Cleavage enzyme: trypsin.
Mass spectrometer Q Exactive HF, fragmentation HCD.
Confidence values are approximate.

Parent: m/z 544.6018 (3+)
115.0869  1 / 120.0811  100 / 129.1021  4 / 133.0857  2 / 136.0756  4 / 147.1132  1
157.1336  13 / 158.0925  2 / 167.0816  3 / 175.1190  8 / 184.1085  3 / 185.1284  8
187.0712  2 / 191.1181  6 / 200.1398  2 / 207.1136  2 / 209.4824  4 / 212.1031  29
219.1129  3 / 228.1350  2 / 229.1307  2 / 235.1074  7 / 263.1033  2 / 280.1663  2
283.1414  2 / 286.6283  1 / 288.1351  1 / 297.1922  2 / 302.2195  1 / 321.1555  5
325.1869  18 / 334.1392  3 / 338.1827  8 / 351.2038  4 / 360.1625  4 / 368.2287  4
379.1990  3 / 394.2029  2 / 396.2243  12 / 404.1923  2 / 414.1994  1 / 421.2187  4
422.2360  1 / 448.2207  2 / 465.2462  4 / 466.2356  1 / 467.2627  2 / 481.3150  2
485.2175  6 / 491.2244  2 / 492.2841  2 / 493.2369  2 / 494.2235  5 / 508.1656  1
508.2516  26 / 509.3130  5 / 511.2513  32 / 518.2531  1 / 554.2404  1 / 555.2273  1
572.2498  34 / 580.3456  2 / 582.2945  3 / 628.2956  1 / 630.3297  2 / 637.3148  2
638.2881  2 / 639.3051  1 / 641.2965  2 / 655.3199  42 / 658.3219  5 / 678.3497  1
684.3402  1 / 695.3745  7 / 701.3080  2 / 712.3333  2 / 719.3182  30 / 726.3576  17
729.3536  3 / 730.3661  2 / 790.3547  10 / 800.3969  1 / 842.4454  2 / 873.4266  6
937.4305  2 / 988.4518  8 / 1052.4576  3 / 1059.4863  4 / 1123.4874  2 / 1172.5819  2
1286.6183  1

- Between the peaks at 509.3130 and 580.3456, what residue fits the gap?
  A residue mass of 71.0371, that of alanine (A), matches the observed gap of 71.0326.

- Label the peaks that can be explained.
  175.1190 = y1; 338.1827 = y2; 485.2175 = y3; 572.2498 = y4; 286.6283 = y4++; 719.3182 = y5; 360.1625 = y5++; 790.3547 = y6; 937.4305 = y7; 1052.4576 = y8; 1123.4874 = y9; 185.1284 = b2; 396.2243 = b4; 509.3130 = b5; 580.3456 = b6; 695.3745 = b7; 842.4454 = b8; 158.0925 = y1-NH3; 321.1555 = y2-NH3; 421.2187 = y3-CH4SO; 508.2516 = y4-CH4SO; 554.2404 = y4-H2O; 555.2273 = y4-NH3; 655.3199 = y5-CH4SO; 701.3080 = y5-H2O; 726.3576 = y6-CH4SO; 873.4266 = y7-CH4SO; 988.4518 = y8-CH4SO; 1059.4863 = y9-CH4SO; 1286.6183 = y11-CH4SO; 379.1990 = b4-NH3; 492.2841 = b5-NH3; 678.3497 = b7-NH3; 157.1336 = a2; 368.2287 = a4; 481.3150 = a5; 184.1085 = internal PN-CO; 187.0712 = internal AD; 191.1181 = internal FA-CO; 200.1398 = internal NL-CO; 207.1136 = internal FS-CO; 212.1031 = internal PN; 219.1129 = internal FA; 228.1350 = internal NL; 235.1074 = internal FS; 263.1033 = internal DF; 283.1414 = internal APN; 325.1869 = internal PNL; 334.1392 = internal ADF; 414.1994 = internal NLAD; 511.2513 = internal PNLAD; 658.3219 = internal PNLADF; 120.0811 = immonium F; 136.0756 = immonium Y

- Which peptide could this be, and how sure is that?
    IAPNLADFAFSM(ox)YR [0.99]

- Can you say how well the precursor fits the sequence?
  By calculation the m/z is 544.6011, which means an error of +1.4 ppm.

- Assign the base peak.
  Assignment for m/z 120.0811: immonium F, i.e. the immonium ion of phenylalanine.

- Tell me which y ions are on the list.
  y1, y2, y3, y4, y5, y6, y7, y8 and y9.

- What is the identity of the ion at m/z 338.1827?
  The annotation at m/z 338.1827 is y2, which stands for the last 2 residues (YR), charge 1+.